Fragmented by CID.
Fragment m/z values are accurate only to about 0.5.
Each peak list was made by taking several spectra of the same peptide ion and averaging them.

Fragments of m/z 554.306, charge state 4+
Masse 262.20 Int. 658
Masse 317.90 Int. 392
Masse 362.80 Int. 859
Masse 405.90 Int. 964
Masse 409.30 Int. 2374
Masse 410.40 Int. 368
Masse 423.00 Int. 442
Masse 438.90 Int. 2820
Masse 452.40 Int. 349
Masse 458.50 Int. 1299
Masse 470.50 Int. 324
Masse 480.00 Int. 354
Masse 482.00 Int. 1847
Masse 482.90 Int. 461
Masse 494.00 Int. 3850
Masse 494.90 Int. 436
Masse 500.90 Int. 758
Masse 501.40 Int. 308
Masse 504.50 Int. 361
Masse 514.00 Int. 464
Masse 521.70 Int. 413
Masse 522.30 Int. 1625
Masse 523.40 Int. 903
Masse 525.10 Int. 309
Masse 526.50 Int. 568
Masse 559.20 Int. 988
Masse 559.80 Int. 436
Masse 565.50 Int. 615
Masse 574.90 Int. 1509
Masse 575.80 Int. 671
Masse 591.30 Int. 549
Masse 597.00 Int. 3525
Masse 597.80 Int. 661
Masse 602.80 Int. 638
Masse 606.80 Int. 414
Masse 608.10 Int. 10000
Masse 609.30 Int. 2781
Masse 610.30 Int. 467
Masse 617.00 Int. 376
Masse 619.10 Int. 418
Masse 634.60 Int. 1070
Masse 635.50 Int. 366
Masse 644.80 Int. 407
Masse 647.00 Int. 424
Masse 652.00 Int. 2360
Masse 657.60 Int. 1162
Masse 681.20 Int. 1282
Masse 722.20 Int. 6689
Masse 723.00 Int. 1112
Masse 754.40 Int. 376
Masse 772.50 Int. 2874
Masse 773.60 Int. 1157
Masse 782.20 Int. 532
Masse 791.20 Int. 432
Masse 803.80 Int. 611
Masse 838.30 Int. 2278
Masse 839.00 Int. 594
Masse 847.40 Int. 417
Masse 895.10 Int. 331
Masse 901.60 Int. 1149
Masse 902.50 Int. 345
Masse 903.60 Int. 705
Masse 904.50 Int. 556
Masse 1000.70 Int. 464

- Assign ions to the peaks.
  - 262.20: y2 +SR
- 409.30: y3 +F
- 522.30: y4 +L
- 772.50: y6 +YS
- 901.60: y7 +E
- 1000.70: y8 +V
- 791.20: y14++
- 634.60: b6
- 458.50: b9++ +PIA
- 494.00: b10++ +A
- 362.80: b11+++ +V
- 608.10: b12++ +E
- 405.90: b12+++
- 657.60: b13++ +V
- 438.90: b13+++
- 722.20: b14++ +E
- 482.00: b14+++
- 903.60: b17++ +YSL
- 652.00: b18+++ +F
- 838.30: b16-H2O++
- 410.40: y3 isotope
- 635.50: b6 isotope
- 773.60: y6 isotope
- 902.50: y7 isotope

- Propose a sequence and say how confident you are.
  RAHAVVPIAAVEVEYSLFSR (99%)

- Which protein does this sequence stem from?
  Pyridoxal reductase (plr1, O14295), residues 162 to 181.

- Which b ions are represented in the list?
  b6, b9, b10, b11, b12, b13, b14, b17 and b18.

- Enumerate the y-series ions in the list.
  y2, y3, y4, y6, y7, y8 and y14.

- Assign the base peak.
  The peak at m/z 608.10 is the ion b12++, which here means the first 12 residues (RAHAVVPIAAVE), charge 2+.